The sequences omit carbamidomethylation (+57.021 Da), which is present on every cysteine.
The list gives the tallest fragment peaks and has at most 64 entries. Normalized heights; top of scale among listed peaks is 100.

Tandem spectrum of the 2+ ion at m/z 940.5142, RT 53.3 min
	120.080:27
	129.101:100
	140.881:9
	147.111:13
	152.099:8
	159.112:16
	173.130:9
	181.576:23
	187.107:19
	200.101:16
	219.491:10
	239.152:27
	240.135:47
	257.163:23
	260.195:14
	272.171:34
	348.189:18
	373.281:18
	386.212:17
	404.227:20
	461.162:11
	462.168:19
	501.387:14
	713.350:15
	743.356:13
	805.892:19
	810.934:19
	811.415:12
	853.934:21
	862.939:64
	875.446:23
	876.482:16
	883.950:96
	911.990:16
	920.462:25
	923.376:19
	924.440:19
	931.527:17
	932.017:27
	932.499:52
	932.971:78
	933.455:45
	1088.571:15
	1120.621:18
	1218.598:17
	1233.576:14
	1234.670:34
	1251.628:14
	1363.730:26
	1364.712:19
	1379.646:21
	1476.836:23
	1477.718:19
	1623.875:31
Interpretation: KQFIENGSEFAQKLLK
Certainty: 99%
Molecular formula: C86H138N22O25
Monoisotopic mass: 1879.0203 Da
From protein: Extracellular glycoprotein lacritin (LACRT, Q9GZZ8)
Organism: Homo sapiens
Precursor neutral mass: 1879.014 Da
Order taken from the database: G7-Q12
Fragment assignments:
147.111: y_1
260.195: y_2
373.281: y_3
1120.621: y_10
1234.670: y_11
1363.730: y_12
1623.875: y_14
876.482: y_15++
257.163: b_2
404.227: b_3
1379.646: b_12
810.934: b_14++
129.101: y_1-H2O
239.152: b_2-H2O
240.135: b_2-NH3
386.212: b_3-H2O
1233.576: b_11-H2O
931.527: precursor-H2O++
932.017: precursor-NH3++
120.080: imm(F)

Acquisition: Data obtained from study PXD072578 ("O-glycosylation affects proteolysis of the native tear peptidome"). The specimen is from Homo sapiens. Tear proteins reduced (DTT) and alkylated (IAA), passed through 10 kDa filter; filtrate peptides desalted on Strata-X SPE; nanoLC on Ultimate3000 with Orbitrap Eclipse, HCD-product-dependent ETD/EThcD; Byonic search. Experimental condition: material: tear fluid; extract: endogenous peptides (10 kDa filtrate). Protease digestion: not performed. Spectra from Orbitrap Eclipse, fragmentation method HCD.